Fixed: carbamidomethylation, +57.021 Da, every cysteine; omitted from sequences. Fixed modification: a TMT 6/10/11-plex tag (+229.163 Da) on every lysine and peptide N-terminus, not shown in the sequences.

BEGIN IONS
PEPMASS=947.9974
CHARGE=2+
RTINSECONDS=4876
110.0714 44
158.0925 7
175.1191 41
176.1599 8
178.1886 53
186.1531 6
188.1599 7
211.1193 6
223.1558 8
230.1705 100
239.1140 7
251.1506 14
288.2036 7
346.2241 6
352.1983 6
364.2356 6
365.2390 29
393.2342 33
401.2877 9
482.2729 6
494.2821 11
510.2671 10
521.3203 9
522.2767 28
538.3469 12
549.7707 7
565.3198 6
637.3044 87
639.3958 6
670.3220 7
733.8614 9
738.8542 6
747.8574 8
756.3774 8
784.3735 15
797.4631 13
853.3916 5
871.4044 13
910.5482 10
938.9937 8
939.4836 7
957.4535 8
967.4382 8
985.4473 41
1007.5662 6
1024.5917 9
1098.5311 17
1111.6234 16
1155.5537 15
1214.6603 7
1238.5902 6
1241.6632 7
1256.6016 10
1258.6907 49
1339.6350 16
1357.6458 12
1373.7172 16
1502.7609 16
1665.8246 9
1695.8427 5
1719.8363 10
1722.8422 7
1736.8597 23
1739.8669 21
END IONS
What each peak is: [(230.1705, "cleaved tag"), (637.3044, "b3"), (1258.6907, "y11"), (110.0714, "imm H"), (985.4473, "b6"), (175.1191, "y1"), (393.2342, "b1"), (365.2390, "a1"), (522.2767, "b2"), (1098.5311, "b7"), (1373.7172, "y12"), (1502.7609, "y13"), (1111.6234, "y10"), (1339.6350, "b10-H2O"), (784.3735, "b4"), (1155.5537, "b8"), (251.1506, "int(HL)"), (797.4631, "y7"), (871.4044, "b5"), (538.3469, "y4"), (1357.6458, "b10"), (494.2821, "a2"), (1256.6016, "b9"), (910.5482, "y8"), (401.2877, "y3"), (1024.5917, "y9"), (521.3203, "y4-NH3"), (957.4535, "a6"), (223.1558, "int(HL-CO)"), (938.9937, "precursor-H2O^2+"), (967.4382, "b6-H2O"), (756.3774, "a4"), (747.8574, "b11^2+"), (939.4836, "precursor-NH3^2+"), (239.1140, "int(TH)"), (158.0925, "y1-NH3"), (288.2036, "y2"), (1241.6632, "y11-NH3"), (639.3958, "y5"), (1238.5902, "b9-H2O"), (364.2356, "int(HLL)"), (738.8542, "b11-H2O^2+"), (352.1983, "int(THL)"), (1007.5662, "y9-NH3"), (211.1193, "int(TH-CO)"), (853.3916, "b5-H2O")]
Assignment: YEDFSNLGTTHLLR (prob. 99%)
Elemental formula: C82[13C]4H132N21[15N]O26 | Theoretical neutral mass: 1893.9788 Da | Cleavages seen: 13 of 13 | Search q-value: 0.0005 | Protein match: Cytochrome b-c1 complex subunit 2, mitochondrial (UQCRC2, P22695) | Location: 71-84 | Species: Homo sapiens | Precursor neutral mass: 1893.980 Da | Residues whose order the peaks leave open: none

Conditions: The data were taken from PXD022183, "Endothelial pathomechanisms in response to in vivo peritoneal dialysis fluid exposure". This one is from Homo sapiens. The sample was digested using trypsin. The instrument was Q Exactive, and the fragmentation method was HCD.